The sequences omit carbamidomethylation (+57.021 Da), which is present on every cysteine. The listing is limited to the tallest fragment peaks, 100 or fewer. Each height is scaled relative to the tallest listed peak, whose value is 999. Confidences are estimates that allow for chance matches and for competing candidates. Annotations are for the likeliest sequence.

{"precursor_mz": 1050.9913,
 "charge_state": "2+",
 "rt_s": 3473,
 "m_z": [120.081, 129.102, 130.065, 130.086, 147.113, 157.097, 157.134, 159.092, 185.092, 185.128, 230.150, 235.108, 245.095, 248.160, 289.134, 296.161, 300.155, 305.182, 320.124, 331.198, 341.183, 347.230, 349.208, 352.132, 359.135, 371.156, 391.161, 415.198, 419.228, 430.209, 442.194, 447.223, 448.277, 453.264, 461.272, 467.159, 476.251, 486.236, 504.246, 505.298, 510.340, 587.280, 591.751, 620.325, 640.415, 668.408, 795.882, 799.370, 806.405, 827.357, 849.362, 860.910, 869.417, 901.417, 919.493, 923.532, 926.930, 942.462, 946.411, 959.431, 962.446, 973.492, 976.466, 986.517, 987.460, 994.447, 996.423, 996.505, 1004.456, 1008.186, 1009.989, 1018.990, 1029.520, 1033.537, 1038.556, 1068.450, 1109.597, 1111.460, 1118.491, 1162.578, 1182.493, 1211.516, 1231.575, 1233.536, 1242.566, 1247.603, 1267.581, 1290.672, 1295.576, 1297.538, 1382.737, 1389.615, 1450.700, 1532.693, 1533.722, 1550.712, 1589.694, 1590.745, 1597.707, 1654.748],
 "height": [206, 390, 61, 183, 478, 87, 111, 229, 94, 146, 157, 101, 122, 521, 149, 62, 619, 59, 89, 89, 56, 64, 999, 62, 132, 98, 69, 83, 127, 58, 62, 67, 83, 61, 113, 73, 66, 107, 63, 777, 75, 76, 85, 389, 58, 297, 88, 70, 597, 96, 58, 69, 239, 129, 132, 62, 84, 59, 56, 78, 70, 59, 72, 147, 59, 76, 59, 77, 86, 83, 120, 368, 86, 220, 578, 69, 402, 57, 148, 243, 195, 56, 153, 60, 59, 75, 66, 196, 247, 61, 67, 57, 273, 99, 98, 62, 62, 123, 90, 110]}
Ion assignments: 147.113 y1; 248.160 y2; 349.208 y3; 448.277 y4; 505.298 y5; 620.325 y6; 806.405 y7; 919.493 y8; 1033.537 y9; 1162.578 y10; 1290.672 y11; 1450.700 y12; 799.370 y13++; 1654.748 y14; 901.417 y15++; 994.447 y17++; 185.128 b2; 300.155 b3; 447.223 b4; 504.246 b5; 1068.450 b9; 1182.493 b10; 591.751 b10++; 1295.576 b11; 827.357 b14++; 129.102 y1-H2O; 130.086 y1-NH3; 230.150 y2-H2O; 331.198 y3-H2O; 869.417 y15-CH4SO++; 962.446 y17-CH4SO++; 486.236 b5-H2O; 587.280 b6-CH4SO; 1004.456 b9-CH4SO; 1118.491 b10-CH4SO; 1231.575 b11-CH4SO; 1532.693 b13-CH4SO; 157.134 a2; 419.228 a4; 476.251 a5; 1267.581 a11; 1018.990 precursor-CH4SO++; 157.097 internal GV; 289.134 internal CK; 320.124 internal DFG; 352.132 internal FGM[Oxidation]; 359.135 internal WDG; 391.161 internal ADFG; 415.198 internal IWD; 467.159 internal DFGM[Oxidation]; 120.081 imm. F; 159.092 imm. W
Leading candidate: IADFGM[Oxidation]CKENIWDGVTTK
Conf.: very high, 99%
Alternative assignments: -
PTMs: oxidation on M6 | Molecular formula: C91H141N23O30S2 | Calculated monoisotopic mass: 2099.9656 Da | Mass error: +1.2 ppm | Bonds covered: 17 of 17 | Protein match: Protein kinase C beta type (PRKCB, P05771) | Protein positions: 482-499 | Stretches of unproven order: none

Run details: The sample material stems from Homo sapiens. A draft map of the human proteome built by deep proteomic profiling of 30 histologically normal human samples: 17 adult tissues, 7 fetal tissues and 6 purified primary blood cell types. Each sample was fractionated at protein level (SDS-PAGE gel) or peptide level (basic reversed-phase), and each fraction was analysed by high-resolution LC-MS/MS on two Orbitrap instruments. Experimental condition: clinical group: histologically normal; time: adult; material: frontal cortex; extract: basic reversed-phase peptide fractionation; method: basic reversed-phase fractionation, LTQ Orbitrap Elite; fraction: 03. Digestion enzyme: trypsin. The peptide ions were fragmented by HCD.